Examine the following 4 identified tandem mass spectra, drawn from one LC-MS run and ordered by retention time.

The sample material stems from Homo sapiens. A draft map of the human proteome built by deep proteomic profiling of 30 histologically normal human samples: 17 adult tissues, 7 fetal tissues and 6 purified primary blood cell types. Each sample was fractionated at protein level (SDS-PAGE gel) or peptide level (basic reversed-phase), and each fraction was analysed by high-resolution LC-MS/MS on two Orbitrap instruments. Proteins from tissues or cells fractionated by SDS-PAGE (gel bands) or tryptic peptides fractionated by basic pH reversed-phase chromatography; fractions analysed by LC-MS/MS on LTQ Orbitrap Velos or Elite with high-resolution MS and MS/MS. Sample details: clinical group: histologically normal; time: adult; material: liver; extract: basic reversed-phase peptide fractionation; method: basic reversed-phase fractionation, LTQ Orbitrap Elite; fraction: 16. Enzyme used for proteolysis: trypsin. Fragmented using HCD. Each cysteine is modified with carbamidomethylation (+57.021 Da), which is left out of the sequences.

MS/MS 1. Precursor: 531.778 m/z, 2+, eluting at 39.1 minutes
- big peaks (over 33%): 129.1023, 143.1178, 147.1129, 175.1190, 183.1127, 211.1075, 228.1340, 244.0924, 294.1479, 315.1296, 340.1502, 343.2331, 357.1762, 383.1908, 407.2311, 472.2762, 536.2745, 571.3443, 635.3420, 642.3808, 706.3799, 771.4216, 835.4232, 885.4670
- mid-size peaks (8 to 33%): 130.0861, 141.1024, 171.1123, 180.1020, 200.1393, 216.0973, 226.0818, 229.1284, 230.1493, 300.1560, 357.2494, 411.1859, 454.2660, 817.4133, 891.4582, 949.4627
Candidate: INEAVELM[Oxidation]K
Assignment confidence: confident
PTMs: oxidation on M8
Calculated monoisotopic mass: 1061.5427 Da
Taxon: Homo sapiens
Assignments:
147.1129  y1
294.1479  y2
407.2311  y3
536.2745  y4
635.3420  y5
706.3799  y6
835.4232  y7
949.4627  y8
228.1340  b2
357.1762  b3
129.1023  y1-18
130.0861  y1-17
230.1493  y2-64
343.2331  y3-64
472.2762  y4-64
571.3443  y5-64
642.3808  y6-64
771.4216  y7-64
817.4133  y7-18
885.4670  y8-64
211.1075  b2-17
340.1502  b3-17
411.1859  b4-17
200.1393  a2
143.1178  internal-AV-28
171.1123  internal-AV
216.0973  internal-NE-28
226.0818  internal-NE-18
244.0924  internal-NE
300.1560  internal-EAV
315.1296  internal-NEA

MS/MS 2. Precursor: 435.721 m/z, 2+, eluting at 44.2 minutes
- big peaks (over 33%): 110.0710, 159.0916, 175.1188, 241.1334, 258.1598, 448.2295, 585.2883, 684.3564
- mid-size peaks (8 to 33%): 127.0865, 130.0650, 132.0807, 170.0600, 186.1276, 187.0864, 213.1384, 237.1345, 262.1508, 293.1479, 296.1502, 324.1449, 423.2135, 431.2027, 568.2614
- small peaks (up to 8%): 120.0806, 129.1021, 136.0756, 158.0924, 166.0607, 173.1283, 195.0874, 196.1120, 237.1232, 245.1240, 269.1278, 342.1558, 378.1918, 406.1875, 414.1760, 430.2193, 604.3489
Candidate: WVHWSR
Assignment confidence: confident
PTMs: none
Calculated monoisotopic mass: 869.4297 Da
Taxon: Homo sapiens
Assignments:
175.1188  y1
262.1508  y2
448.2295  y3
585.2883  y4
293.1479  y4^2
684.3564  y5
423.2135  b3
158.0924  y1-17
245.1240  y2-17
430.2193  y3-18
431.2027  y3-17
568.2614  y4-17
258.1598  a2
237.1345  internal-VH
296.1502  internal-HW-28
324.1449  internal-HW
110.0710  imm H
159.0916  imm W

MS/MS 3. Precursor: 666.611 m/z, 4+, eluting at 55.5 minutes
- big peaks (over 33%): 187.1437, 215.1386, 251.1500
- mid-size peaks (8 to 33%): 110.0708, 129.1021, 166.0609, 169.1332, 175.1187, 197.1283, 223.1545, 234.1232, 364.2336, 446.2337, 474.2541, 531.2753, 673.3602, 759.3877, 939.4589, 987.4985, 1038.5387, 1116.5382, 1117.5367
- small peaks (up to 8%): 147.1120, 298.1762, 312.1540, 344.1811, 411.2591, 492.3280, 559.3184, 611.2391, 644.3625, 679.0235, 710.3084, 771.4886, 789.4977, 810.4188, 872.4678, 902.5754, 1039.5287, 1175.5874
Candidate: IHLKPVTLLTEQDHVEHNLAAER
Assignment confidence: confident
PTMs: none
Calculated monoisotopic mass: 2662.4191 Da
Taxon: Homo sapiens
Assignments:
175.1187  y1
446.2337  y4
559.3184  y5
673.3602  y6
810.4188  y7
939.4589  y8
1038.5387  y9
1175.5874  y10
251.1500  b2
364.2336  b3
492.3280  b4
197.1283  b5^3
789.4977  b7
902.5754  b8
771.4886  b7-18
223.1545  a2
187.1437  internal-TL-28
215.1386  internal-TL
298.1762  internal-PVT
344.1811  internal-LTE
411.2591  internal-PVTL
110.0708  imm H

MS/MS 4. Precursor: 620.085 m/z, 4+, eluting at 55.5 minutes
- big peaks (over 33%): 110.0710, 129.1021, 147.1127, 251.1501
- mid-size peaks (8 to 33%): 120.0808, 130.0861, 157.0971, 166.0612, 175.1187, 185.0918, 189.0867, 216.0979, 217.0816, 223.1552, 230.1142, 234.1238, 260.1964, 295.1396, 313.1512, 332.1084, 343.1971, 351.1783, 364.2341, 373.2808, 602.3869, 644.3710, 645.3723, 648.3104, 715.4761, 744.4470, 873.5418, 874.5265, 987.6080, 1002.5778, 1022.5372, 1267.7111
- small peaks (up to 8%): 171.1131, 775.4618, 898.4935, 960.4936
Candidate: PSQPTHVNVHIHQESALTQLLK
Assignment confidence: confident
PTMs: none
Calculated monoisotopic mass: 2476.3187 Da
Taxon: Homo sapiens
Assignments:
147.1127  y1
260.1964  y2
373.2808  y3
602.3869  y5
715.4761  y6
873.5418  y8
1002.5778  y9
1267.7111  y11
185.0918  b2
313.1512  b3
648.3104  b6
960.4936  b9
129.1021  y1-18
130.0861  y1-17
295.1396  b3-18
157.0971  a2
189.0867  internal-ES-28
216.0979  internal-SQ
217.0816  internal-ES
223.1552  internal-HI-28
230.1142  internal-TQ
251.1501  internal-HI
343.1971  internal-LTQ
351.1783  internal-HVN
110.0710  imm H